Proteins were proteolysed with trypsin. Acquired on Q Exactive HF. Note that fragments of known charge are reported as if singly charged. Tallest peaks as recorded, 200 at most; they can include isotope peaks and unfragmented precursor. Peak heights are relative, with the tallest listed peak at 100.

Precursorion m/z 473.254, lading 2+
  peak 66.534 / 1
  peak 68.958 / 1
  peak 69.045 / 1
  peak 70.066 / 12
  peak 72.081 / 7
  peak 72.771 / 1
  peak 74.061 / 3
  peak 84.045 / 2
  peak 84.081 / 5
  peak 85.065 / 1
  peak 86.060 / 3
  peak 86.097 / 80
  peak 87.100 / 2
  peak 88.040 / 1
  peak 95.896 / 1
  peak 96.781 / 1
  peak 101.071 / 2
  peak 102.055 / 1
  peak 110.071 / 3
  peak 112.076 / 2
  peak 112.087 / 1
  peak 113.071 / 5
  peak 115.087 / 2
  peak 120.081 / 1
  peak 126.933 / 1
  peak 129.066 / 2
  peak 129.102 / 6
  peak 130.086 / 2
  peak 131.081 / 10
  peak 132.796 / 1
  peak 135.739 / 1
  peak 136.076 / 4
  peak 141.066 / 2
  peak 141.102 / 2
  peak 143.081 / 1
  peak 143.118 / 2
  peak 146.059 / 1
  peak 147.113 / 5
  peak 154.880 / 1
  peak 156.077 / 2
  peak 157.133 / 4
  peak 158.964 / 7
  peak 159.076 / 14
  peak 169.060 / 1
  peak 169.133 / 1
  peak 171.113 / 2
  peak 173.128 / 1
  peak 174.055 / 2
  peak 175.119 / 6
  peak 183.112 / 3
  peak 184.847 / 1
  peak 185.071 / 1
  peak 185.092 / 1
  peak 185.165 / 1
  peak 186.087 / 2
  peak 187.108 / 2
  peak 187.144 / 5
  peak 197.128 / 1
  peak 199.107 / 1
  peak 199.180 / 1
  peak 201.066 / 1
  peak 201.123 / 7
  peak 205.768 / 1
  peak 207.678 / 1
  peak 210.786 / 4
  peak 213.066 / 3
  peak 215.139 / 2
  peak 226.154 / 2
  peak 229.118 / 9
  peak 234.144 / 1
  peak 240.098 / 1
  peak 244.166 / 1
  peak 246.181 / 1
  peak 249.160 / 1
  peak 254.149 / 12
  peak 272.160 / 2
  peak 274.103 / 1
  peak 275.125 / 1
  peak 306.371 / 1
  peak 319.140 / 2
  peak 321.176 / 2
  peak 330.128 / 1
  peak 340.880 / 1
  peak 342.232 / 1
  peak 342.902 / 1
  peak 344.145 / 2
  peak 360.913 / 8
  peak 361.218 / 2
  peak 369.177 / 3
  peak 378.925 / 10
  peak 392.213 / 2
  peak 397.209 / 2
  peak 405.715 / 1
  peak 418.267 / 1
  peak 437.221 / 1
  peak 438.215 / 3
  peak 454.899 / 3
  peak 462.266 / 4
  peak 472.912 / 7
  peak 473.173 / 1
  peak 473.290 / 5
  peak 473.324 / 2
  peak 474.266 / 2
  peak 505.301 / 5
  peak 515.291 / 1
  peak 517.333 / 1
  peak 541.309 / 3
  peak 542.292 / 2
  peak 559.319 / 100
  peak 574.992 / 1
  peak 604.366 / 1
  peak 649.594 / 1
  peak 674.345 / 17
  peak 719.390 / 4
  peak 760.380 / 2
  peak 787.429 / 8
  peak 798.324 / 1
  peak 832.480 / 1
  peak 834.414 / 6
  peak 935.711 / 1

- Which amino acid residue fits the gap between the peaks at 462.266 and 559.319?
  The two peaks differ by 97.053; this matches proline (P), residue mass 97.053.

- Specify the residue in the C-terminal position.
  R, arginine.

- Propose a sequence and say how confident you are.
  GTLDPTSVR, very high, 99%

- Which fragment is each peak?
  559.32 y5 | 86.10 imm L/I | 674.35 y6 | 159.08 b2 | 254.15 b3-18 | 70.07 imm P | 131.08 a2 | 229.12 int(LD) | 787.43 y7 | 72.08 imm V | 201.12 int(LD-28) | 175.12 y1 | 187.14 int(TL-28) | 462.27 y4 | 369.18 b4-18 | 74.06 imm T | 541.31 y5-18 | 141.07 b2-18 | 215.14 int(TL) | 542.29 y5-17 | 361.22 y3 | 272.16 b3 | 87.10 imm L/I iso1 | 171.11 int(PT-28) | 187.11 int(SV) | 197.13 int(TL-18) | 244.17 a3 | 199.11 int(PT) | 112.09 imm R-17 | 88.04 imm D